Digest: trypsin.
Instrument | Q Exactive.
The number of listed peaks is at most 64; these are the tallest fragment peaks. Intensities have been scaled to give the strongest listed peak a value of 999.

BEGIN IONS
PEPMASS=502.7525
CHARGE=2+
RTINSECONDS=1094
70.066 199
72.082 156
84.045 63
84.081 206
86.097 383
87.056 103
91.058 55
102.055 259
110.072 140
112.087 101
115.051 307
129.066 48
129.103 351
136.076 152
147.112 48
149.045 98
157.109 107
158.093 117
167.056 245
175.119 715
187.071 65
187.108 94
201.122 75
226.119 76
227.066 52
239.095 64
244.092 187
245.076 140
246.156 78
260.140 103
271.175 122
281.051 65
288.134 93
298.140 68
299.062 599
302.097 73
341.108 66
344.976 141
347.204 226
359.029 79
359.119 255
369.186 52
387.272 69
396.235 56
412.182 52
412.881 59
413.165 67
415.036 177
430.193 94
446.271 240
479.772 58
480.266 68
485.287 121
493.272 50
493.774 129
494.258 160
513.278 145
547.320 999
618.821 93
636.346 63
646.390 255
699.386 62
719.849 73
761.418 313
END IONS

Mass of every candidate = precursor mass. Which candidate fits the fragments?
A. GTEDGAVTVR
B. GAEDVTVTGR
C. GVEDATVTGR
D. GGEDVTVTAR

Answer: D (GGEDVTVTAR). Matched b and y fragment ions: 1 for A, 2 for B, 1 for C and 10 for D.

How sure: very strong, 99%
Peak identities: imm V (72.082), imm E-H2O (84.045), a2 (87.056), imm E (102.055), imm R-NH3 (112.087), b2 (115.051), y1-H2O (157.109), y1-NH3 (158.093), y1 (175.119), GE internal (187.071), VT internal (201.122), ED-H2O internal (227.066), b3 (244.092), ED internal (245.076), y2 (246.156), GED internal (302.097), b4-H2O (341.108), y3 (347.204), b4 (359.119), y4 (446.271), y5 (547.320), y6 (646.390), y7 (761.418)